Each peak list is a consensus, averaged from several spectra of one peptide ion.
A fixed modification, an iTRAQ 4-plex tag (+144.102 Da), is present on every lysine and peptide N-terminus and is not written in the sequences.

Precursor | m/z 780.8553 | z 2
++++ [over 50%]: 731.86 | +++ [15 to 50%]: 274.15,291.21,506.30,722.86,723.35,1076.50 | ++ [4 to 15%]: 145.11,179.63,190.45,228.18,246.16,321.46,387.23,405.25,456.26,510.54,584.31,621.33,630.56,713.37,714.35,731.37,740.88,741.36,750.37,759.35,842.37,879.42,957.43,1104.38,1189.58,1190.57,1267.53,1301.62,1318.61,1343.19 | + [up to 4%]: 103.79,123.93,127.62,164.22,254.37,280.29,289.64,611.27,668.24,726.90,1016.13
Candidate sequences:
1. ELS(ph)QEEDTNK	0.99
Matched intensity: 63% | Cleavages seen: 8 of 9
Fragment annotation:
y1	291.21
y2	405.25
y3	506.30
y4	621.33
y5	750.37
y6	879.42
b1	274.15
b2	387.23
y8-H3PO4	1076.50
y9-H3PO4	1189.58
b3-H3PO4	456.26
b4-H3PO4	584.31
b7-H3PO4	957.43
a1	246.16
precursor-H3PO4^2+	731.86
intact tag	145.11
y9-H3PO4 iso1	1190.57

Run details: Sampled organism(s): Plasmodium falciparum. Fragmentation mode: HCD.